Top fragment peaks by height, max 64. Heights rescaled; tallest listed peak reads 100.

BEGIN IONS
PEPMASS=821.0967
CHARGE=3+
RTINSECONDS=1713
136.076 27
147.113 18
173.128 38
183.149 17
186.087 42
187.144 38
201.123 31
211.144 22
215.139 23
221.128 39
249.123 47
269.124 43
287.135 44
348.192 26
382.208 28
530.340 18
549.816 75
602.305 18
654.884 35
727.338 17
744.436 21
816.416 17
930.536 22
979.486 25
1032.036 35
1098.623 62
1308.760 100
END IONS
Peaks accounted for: 136.076 = Imm-Y; 147.113 = y1; 183.149 = IP-CO internal; 186.087 = b2; 187.144 = TI-CO internal; 211.144 = IP internal; 215.139 = TI internal; 269.124 = b3-H2O; 287.135 = b3; 382.208 = b4-H2O; 530.340 = y4; 549.816 = y10²⁺; 654.884 = y12²⁺; 744.436 = y6; 930.536 = y8; 1098.623 = y10; 1308.760 = y12
Call: GQTIADSM[Oxidation]GYIPLPASVVDQVRK
How sure: 90%
PTMs: oxidation on M8 | Error: +0.0 ppm | Bond coverage: 8 of 22 | Observed mass: 2460.268 Da | Order not shown by the fragments: G1-Q2, I4-I11, P12-L13, P14-A15, S16-V17, V18-D19, Q20-R22

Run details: Recorded for this sample: material: biological traces on historical clothing; extract: SDS-PAGE single band, trypsin digest. Protein digestion was performed with trypsin. What were the spectra measured on? Orbitrap Astral.